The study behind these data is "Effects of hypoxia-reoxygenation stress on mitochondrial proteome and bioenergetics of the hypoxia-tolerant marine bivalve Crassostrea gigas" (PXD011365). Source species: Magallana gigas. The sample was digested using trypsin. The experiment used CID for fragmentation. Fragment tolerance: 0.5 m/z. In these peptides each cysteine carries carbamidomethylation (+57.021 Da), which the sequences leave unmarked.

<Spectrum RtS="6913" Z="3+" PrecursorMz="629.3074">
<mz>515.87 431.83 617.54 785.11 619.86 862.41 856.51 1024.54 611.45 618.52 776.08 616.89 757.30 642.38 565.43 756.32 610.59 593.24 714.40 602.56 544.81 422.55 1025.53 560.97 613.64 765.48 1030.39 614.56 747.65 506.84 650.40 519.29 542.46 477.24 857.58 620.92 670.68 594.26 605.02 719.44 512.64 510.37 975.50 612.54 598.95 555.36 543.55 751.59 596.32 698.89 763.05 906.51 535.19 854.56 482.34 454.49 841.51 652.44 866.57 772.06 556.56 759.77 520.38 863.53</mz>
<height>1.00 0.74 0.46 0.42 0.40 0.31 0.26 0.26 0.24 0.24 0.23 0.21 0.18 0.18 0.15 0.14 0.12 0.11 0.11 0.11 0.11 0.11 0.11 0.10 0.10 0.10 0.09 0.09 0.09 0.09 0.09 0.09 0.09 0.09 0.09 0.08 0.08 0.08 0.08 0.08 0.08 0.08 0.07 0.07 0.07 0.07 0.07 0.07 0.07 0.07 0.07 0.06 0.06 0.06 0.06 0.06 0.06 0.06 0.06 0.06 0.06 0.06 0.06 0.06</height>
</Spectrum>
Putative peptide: GFIGPGIDVPAPDMGTGER
Assignment confidence: 99%
Modified residues: none; Chemical formula: C82H128N22O27S; Mass error: -1.9 ppm; Explained intensity: 46%; Backbone bonds with an ion: 11 of 18; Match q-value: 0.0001
Peak labels:
- 515.87: y10 2+
- 431.83: y8 2+
- 785.11: y16 2+
- 862.41: y8
- 856.51: b9
- 1024.54: b11
- 642.38: b7
- 565.43: y11 2+
- 756.32: y15 2+
- 1025.53: b11 isotope
- 765.48: y7
- 1030.39: y10
- 650.40: y6
- 519.29: y5
- 477.24: b10 2+
- 857.58: b9 isotope
- 698.89: y14-H2O 2+
- 841.51: y17 2+
- 863.53: y8 isotope